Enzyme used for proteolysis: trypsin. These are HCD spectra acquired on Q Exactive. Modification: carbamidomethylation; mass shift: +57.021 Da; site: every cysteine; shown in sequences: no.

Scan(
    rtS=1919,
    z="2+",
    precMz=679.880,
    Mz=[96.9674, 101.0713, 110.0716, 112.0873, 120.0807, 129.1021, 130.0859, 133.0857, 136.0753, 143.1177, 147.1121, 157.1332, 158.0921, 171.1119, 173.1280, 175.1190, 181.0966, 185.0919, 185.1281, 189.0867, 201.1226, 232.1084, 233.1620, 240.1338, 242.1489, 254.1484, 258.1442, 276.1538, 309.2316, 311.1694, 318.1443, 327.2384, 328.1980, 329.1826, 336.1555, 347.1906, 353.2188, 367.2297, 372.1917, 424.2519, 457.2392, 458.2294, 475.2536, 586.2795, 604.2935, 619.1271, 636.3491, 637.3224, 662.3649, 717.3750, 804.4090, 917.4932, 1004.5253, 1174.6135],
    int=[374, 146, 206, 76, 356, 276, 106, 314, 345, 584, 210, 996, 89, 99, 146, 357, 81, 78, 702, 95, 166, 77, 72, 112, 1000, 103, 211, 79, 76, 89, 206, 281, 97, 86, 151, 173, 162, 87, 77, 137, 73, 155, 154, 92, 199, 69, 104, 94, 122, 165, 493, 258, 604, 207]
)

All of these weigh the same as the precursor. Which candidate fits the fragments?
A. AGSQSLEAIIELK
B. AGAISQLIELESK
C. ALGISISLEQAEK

C
Counting the matched b and y ions gives 1 for A, 1 for B and 12 for C.

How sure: 99%
Ions assigned:
- 147.11: y1
- 276.15: y2
- 347.19: y3
- 475.25: y4
- 604.29: y5
- 717.38: y6
- 804.41: y7
- 917.49: y8
- 1004.53: y9
- 1174.61: y11
- 185.13: b2
- 242.15: b3
- 129.10: y1-H2O
- 130.09: y1-NH3
- 258.14: y2-H2O
- 329.18: y3-H2O
- 457.24: y4-H2O
- 458.23: y4-NH3
- 586.28: y5-H2O
- 424.25: b5-H2O
- 157.13: a2
- 143.12: internal LG-CO
- 171.11: internal LG
- 173.13: internal IS-CO
- 201.12: internal IS
- 101.07: imm(Q)